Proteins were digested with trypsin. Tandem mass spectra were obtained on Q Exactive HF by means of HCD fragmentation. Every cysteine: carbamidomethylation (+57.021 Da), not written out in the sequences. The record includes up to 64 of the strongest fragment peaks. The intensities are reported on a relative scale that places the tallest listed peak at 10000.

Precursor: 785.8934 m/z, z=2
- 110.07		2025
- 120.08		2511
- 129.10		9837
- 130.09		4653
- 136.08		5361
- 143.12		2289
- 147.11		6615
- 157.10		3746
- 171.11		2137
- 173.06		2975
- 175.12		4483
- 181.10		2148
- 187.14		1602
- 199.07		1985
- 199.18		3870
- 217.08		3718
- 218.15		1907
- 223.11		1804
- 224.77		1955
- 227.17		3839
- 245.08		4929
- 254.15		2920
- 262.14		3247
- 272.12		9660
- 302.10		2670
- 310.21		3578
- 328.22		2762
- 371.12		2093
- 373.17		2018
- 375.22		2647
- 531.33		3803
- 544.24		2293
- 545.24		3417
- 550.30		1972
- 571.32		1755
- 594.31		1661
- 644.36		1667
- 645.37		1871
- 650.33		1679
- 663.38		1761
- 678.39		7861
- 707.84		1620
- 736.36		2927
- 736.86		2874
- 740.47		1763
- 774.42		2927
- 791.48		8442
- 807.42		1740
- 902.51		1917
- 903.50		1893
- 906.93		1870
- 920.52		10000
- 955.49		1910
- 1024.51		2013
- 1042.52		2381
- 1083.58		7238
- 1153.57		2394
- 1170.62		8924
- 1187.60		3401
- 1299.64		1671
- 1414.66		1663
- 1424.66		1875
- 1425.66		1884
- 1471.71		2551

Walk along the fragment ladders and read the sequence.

From precursor m/z 785.8934 and charge 2+, the neutral mass comes to 1569.772 Da.

In the y series, reading runs from the C-terminus and begins at water plus a proton (19.018):
y1 147.11: +128.09 = K
y2 262.14: +115.03 = D
y3 375.22: +113.08 = L/I
y4 531.33: +156.11 = R
y5 678.39: +147.06 = F
y6 791.48: +113.09 = L/I
y7 920.52: +129.04 = E
y8 1083.58: +163.06 = Y
y9 1170.62: +87.04 = S
y? 1471.71: +301.09 = a gap consistent with D + W
Delta (MH+ - last y): 99.07 = V

Take a proton (1.007) as the start and read the b series from the N-terminus:
b? 157.10: +156.09 = a gap consistent with R, or G + V
b? 272.12: +115.02 = D
b? 1424.66: +1152.54 = an unassigned stretch
(MH+ - H2O) less the final b ion: 128.11 = K

b 157.10 plus y 1471.71 differs from the neutral mass plus two protons by 57.02 = G
b 272.12 plus y 1170.62 differs from the neutral mass plus two protons by 129.05 = E

The sequence assigned to this spectrum is VGDESYEIFRLDK, and its computed mass is 1569.767 Da. The ladders do not distinguish L from I.

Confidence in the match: almost certain, 99%
Assignments: F immonium = 120.08, a2 = 129.10, y1-NH3 = 130.09, Y immonium = 136.08, y1 = 147.11, b2 = 157.10, int GD = 173.06, int ES-H2O = 199.07, int ES = 217.08, int DE = 245.08, y2 = 262.14, b3 = 272.12, int GDE = 302.10, y3 = 375.22, y4 = 531.33, y10 2+ = 650.33, y5 = 678.39, y11 2+ = 707.84, y12 2+ = 736.36, y6 = 791.48, y7-H2O = 902.51, y7-NH3 = 903.50, y7 = 920.52, y8 = 1083.58, y9 = 1170.62, y10 = 1299.64, b12 = 1424.66, b12 isotope = 1425.66, y12 = 1471.71